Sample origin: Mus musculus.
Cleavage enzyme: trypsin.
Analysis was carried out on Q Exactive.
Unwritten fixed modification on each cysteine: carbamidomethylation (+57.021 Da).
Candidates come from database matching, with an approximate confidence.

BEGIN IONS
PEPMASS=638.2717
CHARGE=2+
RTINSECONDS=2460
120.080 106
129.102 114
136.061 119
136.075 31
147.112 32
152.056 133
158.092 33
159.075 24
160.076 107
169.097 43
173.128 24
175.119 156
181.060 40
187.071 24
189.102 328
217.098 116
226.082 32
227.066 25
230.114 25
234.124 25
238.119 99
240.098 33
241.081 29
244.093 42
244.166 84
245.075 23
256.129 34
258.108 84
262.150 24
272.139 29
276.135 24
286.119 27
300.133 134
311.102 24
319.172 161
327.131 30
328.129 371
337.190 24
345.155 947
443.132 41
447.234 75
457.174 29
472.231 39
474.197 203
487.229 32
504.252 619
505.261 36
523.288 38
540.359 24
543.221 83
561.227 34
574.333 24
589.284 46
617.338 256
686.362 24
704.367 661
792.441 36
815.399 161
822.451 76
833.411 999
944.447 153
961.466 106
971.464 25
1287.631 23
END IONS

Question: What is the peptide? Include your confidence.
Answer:
1. S[+79.9663]FQESLGQGSR (prob. 99%)

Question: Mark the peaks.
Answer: Imm-F = 120.08, y1-NH3 = 158.09, y1 = 175.12, b2-H3PO4 = 217.10, internal-QE-CO = 230.11, internal-QE-H2O = 240.10, internal-QE = 258.11, y2 = 262.15, internal-FQ = 276.14, y3 = 319.17, b3-H3PO4 = 345.16, b3 = 443.13, y4 = 447.23, y9-H2O++ = 472.23, b4-H3PO4 = 474.20, y5-NH3 = 487.23, y5 = 504.25, b5-H3PO4 = 561.23, parent-H3PO4++ = 589.28, y6 = 617.34, y7-H2O = 686.36, y7 = 704.37, y8-H2O = 815.40, y8 = 833.41, y9-NH3 = 944.45, y9 = 961.47

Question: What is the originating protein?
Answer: Prickle-like protein 2 (Prickle2, Q80Y24), residues 732 to 742.